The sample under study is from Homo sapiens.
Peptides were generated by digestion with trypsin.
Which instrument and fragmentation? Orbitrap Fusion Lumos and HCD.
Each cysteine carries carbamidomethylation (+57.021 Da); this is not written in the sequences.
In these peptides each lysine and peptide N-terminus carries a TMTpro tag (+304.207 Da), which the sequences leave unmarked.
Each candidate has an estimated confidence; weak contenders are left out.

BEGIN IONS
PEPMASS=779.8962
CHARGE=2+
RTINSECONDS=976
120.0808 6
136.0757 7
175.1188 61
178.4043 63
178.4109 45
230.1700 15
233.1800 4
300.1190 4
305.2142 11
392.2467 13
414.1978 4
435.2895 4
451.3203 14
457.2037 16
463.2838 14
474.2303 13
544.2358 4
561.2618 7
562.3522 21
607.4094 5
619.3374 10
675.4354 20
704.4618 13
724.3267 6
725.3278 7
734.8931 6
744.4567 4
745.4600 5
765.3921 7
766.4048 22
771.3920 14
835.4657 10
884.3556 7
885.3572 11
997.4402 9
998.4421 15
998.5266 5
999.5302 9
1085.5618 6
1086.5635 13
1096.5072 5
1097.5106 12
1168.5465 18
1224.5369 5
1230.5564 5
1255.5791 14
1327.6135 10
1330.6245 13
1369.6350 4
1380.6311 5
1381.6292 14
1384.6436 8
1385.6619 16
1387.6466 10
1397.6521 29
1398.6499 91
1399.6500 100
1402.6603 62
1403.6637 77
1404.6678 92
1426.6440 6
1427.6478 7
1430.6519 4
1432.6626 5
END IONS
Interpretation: SAVLCYSPSDR
Confidence: 99%
Molecular formula: C60[13C]7H108N16[15N]2O22S | Mass error: -0.2 ppm | Share of listed intensity explained: 21% | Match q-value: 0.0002 | Protein: Ankyrin repeat and LEM domain-containing protein 2 (ANKLE2, Q86XL3) | Residues: 860-870 | Species: Homo sapiens | Measured neutral mass: 1557.778 Da | Residues whose order the peaks leave open: P8-D10
Matched peaks: 136.0757 [immonium Y], 175.1188 [y1+], 300.1190 [int. PSD], 305.2142 [cleaved tag], 392.2467 [b1+], 435.2895 [a2+], 457.2037 [y4-NH3+], 463.2838 [b2+], 474.2303 [y4+], 544.2358 [y5-NH3+], 561.2618 [y5+], 562.3522 [b3+], 675.4354 [b4+], 724.3267 [y6+], 835.4657 [b5+], 884.3556 [y7+], 997.4402 [y8+], 998.5266 [b6+], 1085.5618 [b7+], 1096.5072 [y9+]